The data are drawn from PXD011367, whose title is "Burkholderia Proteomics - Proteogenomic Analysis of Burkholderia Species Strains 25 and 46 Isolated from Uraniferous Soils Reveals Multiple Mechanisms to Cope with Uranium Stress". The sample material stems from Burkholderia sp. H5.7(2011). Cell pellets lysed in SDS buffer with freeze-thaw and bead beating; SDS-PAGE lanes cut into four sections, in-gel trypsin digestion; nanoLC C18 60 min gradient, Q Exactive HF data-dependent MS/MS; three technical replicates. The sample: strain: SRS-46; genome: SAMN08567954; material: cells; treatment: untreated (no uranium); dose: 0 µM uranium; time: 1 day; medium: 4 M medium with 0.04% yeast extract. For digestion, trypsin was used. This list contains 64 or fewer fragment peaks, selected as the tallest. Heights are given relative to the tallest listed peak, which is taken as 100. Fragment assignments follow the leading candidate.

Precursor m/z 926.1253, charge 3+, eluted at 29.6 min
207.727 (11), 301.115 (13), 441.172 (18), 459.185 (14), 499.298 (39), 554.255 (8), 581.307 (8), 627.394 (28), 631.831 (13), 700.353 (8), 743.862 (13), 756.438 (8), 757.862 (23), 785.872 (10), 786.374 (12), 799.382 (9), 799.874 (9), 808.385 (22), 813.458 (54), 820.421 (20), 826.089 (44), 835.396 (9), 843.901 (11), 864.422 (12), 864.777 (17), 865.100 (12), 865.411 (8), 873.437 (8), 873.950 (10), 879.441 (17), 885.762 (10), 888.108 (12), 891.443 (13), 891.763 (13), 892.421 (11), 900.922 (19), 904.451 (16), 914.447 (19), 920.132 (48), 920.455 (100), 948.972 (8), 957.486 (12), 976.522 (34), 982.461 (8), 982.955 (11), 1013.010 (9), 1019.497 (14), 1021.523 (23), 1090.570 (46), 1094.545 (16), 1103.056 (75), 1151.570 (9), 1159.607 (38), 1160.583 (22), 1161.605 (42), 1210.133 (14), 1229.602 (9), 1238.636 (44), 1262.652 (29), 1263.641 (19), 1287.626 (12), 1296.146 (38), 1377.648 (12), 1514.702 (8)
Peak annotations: 499.298 [y4]; 627.394 [y5 +K]; 756.438 [y6 +E]; 813.458 [y7 +G]; 976.522 [y8 +Y]; 1090.570 [y9 +N]; 1161.605 [y10 +A]; 581.307 [y10(2+)]; 1262.652 [y11 +T]; 631.831 [y11(2+)]; 700.353 [y12(2+) +H]; 879.441 [y16(2+)]; 957.486 [y17(2+) +R]; 1021.523 [y18(2+) +Q]; 1103.056 [y19(2+) +Y]; 1159.607 [y20(2+) +I]; 1210.133 [y21(2+) +T]; 1238.636 [y22(2+) +G]; 826.089 [y22(3+)]; 1296.146 [y23(2+) +D]; 888.108 [y24(3+) +A]; 301.115 [b3 +NAD]; 459.185 [b5 +GT]; 1019.497 [b9]; 1377.648 [b13]; 1514.702 [b14 +H]; 757.862 [b14(2+)]; 808.385 [b15(2+) +T]; 843.901 [b16(2+) +A]; 900.922 [b17(2+) +N]; 982.461 [b18(2+) +Y]; 948.972 [y17-NH3(2+)]; 1013.010 [y18-NH3(2+)]; 1094.545 [y19-NH3(2+)]; 1287.626 [y23-NH3(2+)]; 441.172 [b5-H2O]; 554.255 [b6-H2O]; 799.382 [b15-H2O(2+)]; 799.874 [b15-NH3(2+)]; 835.396 [b16-NH3(2+)]; 892.421 [b17-NH3(2+)]; 920.132 [parent-H2O(3+)]; 920.455 [parent-NH3(3+)]; 982.955 [b18(2+) 13C]
Ranked matches:
1) NADGTIYQRPFGGHTANYGEKPVQR, probability 99%
PTMs: none
Formula: C121H182N38O38
Backbone bonds with an ion: 18 of 24
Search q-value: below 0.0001